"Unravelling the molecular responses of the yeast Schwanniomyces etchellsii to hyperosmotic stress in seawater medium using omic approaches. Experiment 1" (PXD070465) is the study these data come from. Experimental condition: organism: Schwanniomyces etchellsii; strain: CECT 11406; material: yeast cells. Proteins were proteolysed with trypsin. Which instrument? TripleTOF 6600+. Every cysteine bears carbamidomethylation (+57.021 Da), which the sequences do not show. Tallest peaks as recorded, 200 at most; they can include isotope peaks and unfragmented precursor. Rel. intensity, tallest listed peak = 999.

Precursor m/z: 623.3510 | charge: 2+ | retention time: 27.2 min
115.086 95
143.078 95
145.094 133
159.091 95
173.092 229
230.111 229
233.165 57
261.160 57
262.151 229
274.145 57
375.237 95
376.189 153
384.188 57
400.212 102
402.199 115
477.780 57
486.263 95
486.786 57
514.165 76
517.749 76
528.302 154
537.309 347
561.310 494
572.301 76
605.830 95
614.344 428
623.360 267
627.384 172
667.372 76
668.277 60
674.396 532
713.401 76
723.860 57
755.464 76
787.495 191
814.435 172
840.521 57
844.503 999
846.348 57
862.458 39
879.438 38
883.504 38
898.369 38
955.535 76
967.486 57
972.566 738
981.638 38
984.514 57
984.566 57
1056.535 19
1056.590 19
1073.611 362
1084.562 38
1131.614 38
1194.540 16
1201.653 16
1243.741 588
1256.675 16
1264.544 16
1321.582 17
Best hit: TATQGLLWLSR
Reliability: 99%
Close rivals: none found
Formula: C56H92N16O16; Monoisotopic mass: 1244.6877 Da; Explained intensity: 67%; Bonds covered: 8 of 10; Observed mass: 1244.687 Da
Peaks accounted for: 145.094 [a_2]; 159.091 [imm(W)]; 173.092 [b_2]; 230.111 [int(TQ)]; 262.151 [y_2]; 274.145 [b_3]; 375.237 [y_3]; 384.188 [b_4-H2O]; 402.199 [b_4]; 477.780 [y_8-H2O²⁺]; 486.786 [y_8²⁺]; 528.302 [y_9-H2O²⁺]; 537.309 [y_9²⁺]; 561.310 [y_4]; 572.301 [b_6]; 614.344 [prec-H2O²⁺]; 667.372 [b_7-H2O]; 674.396 [y_5]; 787.495 [y_6]; 844.503 [y_7]; 955.535 [y_8-NH3]; 972.566 [y_8]; 984.566 [b_9]; 1056.590 [y_9-NH3]; 1073.611 [y_9]